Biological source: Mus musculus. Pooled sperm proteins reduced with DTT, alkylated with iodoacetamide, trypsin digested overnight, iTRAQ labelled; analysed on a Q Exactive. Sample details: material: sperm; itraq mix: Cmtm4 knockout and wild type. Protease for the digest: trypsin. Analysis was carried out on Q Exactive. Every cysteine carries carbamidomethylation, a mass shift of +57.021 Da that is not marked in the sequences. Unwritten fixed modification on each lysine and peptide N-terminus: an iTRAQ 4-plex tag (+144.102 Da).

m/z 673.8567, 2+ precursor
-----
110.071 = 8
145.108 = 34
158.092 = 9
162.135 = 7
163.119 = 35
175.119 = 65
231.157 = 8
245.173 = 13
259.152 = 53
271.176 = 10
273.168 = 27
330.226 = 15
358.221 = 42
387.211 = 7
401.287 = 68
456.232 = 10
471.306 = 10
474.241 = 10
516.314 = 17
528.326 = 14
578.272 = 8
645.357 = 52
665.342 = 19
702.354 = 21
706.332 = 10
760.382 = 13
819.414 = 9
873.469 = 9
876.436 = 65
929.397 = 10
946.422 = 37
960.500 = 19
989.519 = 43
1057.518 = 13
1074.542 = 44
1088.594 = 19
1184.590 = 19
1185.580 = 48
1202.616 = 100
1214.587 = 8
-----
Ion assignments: 401.287 y3; 175.119 y1; 645.357 y5; 1074.542 y9; 946.422 b7; 145.108 whole tag; 273.168 b1; 702.354 b5; 960.500 y8; 665.342 precursor-NH3²⁺; 516.314 y4; 1057.518 y9-NH3; 760.382 y6; 245.173 a1; 271.176 y2-NH3; 929.397 b7-NH3; 456.232 b3-H2O; 474.241 b3; 873.469 y7; 158.092 y1-NH3; 387.211 b2
Candidate sequences:
* QNSLDEDLIR (prob. 0.99)
PTMs: only the fixed ones
Molecular formula: C53[13C]3H95N16[15N]O21
Error: +2.2 ppm
Matched intensity: 49%
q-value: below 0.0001
Residues whose order the peaks leave open: none